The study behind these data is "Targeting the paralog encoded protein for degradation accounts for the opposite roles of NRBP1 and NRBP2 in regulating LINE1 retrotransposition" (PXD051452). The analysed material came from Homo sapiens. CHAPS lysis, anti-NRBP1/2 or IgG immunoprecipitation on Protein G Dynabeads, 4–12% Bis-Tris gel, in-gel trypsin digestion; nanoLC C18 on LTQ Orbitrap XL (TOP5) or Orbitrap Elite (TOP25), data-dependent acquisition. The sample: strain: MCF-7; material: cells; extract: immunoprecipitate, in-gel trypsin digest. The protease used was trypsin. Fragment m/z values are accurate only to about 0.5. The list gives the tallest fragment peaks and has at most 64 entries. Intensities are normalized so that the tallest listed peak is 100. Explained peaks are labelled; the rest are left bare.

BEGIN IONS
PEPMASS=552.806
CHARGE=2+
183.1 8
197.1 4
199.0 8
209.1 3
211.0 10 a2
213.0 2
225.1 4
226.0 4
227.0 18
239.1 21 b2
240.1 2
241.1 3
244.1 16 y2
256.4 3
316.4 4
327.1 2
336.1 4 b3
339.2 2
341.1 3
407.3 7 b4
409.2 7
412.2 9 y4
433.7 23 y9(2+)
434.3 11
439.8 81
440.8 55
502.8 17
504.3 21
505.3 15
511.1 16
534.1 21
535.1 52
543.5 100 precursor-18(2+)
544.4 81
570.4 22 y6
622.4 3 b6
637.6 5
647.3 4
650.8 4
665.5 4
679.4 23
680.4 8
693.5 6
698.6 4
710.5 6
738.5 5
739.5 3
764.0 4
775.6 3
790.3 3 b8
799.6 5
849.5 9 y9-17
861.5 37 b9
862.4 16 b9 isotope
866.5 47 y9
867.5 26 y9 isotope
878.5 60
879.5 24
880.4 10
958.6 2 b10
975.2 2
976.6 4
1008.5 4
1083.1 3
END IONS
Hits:
* (+26.02)-PDPAKSAPAPK | 80%
Measured neutral mass: 1103.597 Da